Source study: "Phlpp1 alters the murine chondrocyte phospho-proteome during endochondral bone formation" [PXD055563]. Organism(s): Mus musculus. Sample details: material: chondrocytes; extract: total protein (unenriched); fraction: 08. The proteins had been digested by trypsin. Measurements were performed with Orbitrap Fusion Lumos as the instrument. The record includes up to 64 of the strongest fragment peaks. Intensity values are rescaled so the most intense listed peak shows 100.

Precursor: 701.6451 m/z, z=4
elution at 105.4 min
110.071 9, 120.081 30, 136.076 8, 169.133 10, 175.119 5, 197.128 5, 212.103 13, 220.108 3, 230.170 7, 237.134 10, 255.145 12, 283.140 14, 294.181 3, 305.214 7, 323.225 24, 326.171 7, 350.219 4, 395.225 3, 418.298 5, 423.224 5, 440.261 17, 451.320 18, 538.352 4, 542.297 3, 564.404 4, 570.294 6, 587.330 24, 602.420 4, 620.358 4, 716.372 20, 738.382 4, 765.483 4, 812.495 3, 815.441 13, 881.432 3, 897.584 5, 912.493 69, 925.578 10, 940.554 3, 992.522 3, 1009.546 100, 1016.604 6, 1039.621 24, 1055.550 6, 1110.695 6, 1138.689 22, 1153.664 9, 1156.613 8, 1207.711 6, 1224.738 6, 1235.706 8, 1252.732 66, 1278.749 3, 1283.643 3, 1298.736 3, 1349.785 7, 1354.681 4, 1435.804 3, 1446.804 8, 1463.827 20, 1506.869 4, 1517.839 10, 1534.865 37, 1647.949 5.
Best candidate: [TMTpro]-VHLTGINVNPNALFPPVEFPAPR
Estimated confidence: very high
Modifications: a TMTpro tag on the N-terminus
Elemental formula: C125[13C]7H204N32[15N]2O33
Calculated monoisotopic mass: 2802.5506 Da
Precursor error: +0.3 ppm
Intensity explained: 80%
Protein: Fatty acid synthase (Fasn, P19096)
Location: 803-825
Species: Mus musculus
Observed mass: 2802.551 Da
Annotation: 110.071 (imm H); 120.081 (imm F); 169.133 (PV-CO internal); 175.119 (y1); 197.128 (PV internal); 212.103 (NP internal); 255.145 (y2-NH3); 283.140 (PNA internal); 294.181 (PPV internal); 305.214 (tag ion); 326.171 (PVE internal); 423.224 (PPVE internal); 440.261 (y4); 570.294 (PPVEF internal); 587.330 (y5); 716.372 (y6); 812.495 (b5); 815.441 (y7); 897.584 (a6); 912.493 (y8); 925.578 (b6); 992.522 (y9-NH3); 1009.546 (y9); 1039.621 (b7); 1110.695 (a8); 1138.689 (b8); 1156.613 (y10); 1224.738 (a9); 1235.706 (b9-NH3); 1252.732 (b9); 1349.785 (b10); 1446.804 (b11-NH3); 1463.827 (b11); 1506.869 (a12); 1517.839 (b12-NH3); 1534.865 (b12); 1647.949 (b13)